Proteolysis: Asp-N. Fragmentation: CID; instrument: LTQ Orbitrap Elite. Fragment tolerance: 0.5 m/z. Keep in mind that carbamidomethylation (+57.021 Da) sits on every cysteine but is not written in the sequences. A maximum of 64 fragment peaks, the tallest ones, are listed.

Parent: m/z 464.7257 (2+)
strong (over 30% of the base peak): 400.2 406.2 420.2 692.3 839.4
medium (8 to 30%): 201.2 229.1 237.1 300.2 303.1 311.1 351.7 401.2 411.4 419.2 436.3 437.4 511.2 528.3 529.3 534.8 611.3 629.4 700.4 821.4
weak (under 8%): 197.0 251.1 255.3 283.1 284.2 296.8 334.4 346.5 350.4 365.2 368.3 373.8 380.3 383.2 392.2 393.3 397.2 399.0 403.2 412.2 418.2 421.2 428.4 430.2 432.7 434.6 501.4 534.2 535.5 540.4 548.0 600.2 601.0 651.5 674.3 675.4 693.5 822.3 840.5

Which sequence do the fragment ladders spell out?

Neutral precursor mass: 927.437 Da, from m/z 464.7257 at charge 2+.

For the y series, read from the C-terminus and start from water plus a proton (19.018):
y2 237.1: +218.1 = tentatively A + F, or A + M(+15.99), or M + S, order unknown
y3 400.2: +163.1 = Y
y4 528.3: +128.1 = K/Q
y5 629.4: +101.1 = T
y6 700.4: +71.0 = A
The whole peptide (MH+) lies 228.0 above the last y ion, matching tentatively D + L/I, or E + V, or M + P, or N + N, order unknown

b fragments, read from the N-terminus, starting with one proton (1.007):
b2 229.1: +228.1 = tentatively D + L/I, or E + V, or M + P, or N + N, order unknown
b3 300.2: +71.1 = A
b5 529.3: +229.1 = tentatively D + N, or K/Q + T, order unknown
b6 692.3: +163.0 = Y
b7 839.4: +147.1 = F
(MH+ - H2O) less the final b ion: 71.0 = A

Combined: [228.1 Da]AT(K/Q)YFA. These steps give only the mass of each gap.

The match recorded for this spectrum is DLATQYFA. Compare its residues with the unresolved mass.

DL weighs 228.111, for the gap of 228.1.
Peptide mass: 927.434 Da (calculated).

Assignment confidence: firm
Fragment assignments: a_2 201.2; b_2 229.1; y_2 237.1; b_3 300.2; y_3 400.2; b_5-H2O or y_4-NH3 511.2; y_4 528.3; b_5 529.3; y_5-H2O 611.3; y_5 629.4; b_6-H2O 674.3; b_6 692.3; b_6 iso1 693.5; y_6 700.4; b_7-H2O 821.4; b_7 839.4; b_7 iso1 840.5